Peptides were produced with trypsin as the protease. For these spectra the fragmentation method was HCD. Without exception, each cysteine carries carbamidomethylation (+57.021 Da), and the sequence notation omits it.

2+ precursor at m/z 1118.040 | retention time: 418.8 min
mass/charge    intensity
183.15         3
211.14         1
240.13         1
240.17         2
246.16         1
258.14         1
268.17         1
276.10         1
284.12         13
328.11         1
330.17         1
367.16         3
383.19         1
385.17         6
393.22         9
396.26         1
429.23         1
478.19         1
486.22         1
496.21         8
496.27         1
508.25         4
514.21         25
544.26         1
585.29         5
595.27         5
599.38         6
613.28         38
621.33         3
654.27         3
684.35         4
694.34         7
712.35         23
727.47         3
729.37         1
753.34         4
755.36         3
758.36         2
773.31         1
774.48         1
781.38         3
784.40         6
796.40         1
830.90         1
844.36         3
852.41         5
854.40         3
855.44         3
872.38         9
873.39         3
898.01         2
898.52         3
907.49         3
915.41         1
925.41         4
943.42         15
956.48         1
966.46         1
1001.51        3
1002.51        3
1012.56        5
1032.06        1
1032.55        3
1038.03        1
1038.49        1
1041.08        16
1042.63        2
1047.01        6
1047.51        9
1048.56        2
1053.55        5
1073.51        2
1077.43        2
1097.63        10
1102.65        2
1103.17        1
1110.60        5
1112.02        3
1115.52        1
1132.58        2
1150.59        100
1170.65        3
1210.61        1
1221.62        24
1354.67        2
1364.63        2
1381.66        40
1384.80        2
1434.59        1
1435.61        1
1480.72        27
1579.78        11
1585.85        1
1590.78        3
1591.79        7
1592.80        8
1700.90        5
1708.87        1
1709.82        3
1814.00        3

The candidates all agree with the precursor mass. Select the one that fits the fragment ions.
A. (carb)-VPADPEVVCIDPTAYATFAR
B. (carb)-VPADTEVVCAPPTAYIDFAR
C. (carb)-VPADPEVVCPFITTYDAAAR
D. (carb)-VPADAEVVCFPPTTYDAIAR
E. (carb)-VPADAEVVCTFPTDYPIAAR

Option B, (carb)-VPADTEVVCAPPTAYIDFAR. Totals of matched b and y ions: 4 for A, 16 for B, 3 for C, 3 for D and 4 for E.

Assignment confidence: firm, 99%
Fragment annotation: 246.16 -> y2, 393.22 -> y3, 508.25 -> y4, 621.33 -> y5, 784.40 -> y6, 855.44 -> y7, 956.48 -> y8, 1053.55 -> y9, 1150.59 -> y10, 1221.62 -> y11, 1381.66 -> y12, 1480.72 -> y13, 1579.78 -> y14, 1047.01 -> y19²⁺, 240.13 -> b2, 755.36 -> b7, 1132.58 -> y10-H2O, 1364.63 -> y12-NH3, 1038.49 -> y19-NH3²⁺, 1709.82 -> b16-H2O, 284.12 -> int PAD, 330.17 -> int TEV, 385.17 -> int PADT, 429.23 -> int TEVV, 514.21 -> int PADTE, 613.28 -> int PADTEV, 1047.51 -> y19²⁺ 13C